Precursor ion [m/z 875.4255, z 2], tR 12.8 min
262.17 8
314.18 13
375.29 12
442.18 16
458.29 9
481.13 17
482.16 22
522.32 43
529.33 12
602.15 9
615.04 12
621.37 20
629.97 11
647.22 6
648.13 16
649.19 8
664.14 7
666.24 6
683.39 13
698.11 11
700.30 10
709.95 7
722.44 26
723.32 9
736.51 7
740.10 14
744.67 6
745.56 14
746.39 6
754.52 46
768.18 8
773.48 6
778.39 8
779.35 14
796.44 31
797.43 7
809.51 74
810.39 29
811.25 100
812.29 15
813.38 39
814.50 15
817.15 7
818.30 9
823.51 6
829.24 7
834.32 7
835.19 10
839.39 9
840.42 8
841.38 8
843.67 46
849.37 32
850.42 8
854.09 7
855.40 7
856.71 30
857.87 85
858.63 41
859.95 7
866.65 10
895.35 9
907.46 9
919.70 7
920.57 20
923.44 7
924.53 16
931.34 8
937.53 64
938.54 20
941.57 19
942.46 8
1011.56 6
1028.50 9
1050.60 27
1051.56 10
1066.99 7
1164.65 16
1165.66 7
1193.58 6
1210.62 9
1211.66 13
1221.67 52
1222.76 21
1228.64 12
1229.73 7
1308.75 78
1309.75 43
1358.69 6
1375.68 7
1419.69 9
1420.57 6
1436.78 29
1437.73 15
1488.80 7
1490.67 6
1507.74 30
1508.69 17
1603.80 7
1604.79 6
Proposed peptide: NQAQSGNIQSTVM(+15.99)LDK
How sure: 99%
Elemental formula: C70H120N22O28S
Monoisotopic mass: 1748.8363 Da
Mass error: +0.1 ppm
Cleavages seen: 14 of 15
Protein match: Signal transducer and activator of transcription 1-alpha/beta (STAT1, P42224)
Observed mass: 1748.836 Da
Fragment assignments:
262.17,y2
375.29,y3
522.32,y4
621.37,y5
722.44,y6
809.51,y7
937.53,y8
1050.60,y9
1164.65,y10
1221.67,y11
1308.75,y12
1436.78,y13
1507.74,y14
754.52,y14^2
314.18,b3
442.18,b4
529.33,b5
700.30,b7
813.38,b8
941.57,b9
1028.50,b10
1228.64,b12
1375.68,b13
1488.80,b14
1603.80,b15
1419.69,y13-17
709.95,y13-18^2
683.39,b7-17
796.44,b8-17
923.44,b9-18
924.53,b9-17
1011.56,b10-17
1210.62,b12-18
1211.66,b12-17
1358.69,b13-17
866.65,precursor-18^2
723.32,y6 13C
797.43,b8-17 13C
810.39,y7 13C
814.50,b8 13C
938.54,y8 13C
942.46,b9 13C
1051.56,y9 13C
1165.66,y10 13C
1222.76,y11 13C
1229.73,b12 13C
1309.75,y12 13C
1420.57,y13-17 13C
1437.73,y13 13C
1508.69,y14 13C
1604.79,b15 13C

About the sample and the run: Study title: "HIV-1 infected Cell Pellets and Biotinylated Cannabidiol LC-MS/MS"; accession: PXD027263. The sample was sourced from Homo sapiens. The sample: strain: U1 (HIV-1 infected promonocytic cell line); material: cell lysate, PMA-differentiated monocyte-derived macrophages; treatment: biotinylated cannabidiol bait; extract: streptavidin pull-down, low salt wash (TNE50 + 0.1% NP40). Proteolysis was carried out with trypsin. Run on Orbitrap Fusion, fragmented with CID. Expect fragment mass errors of up to 0.5 m/z.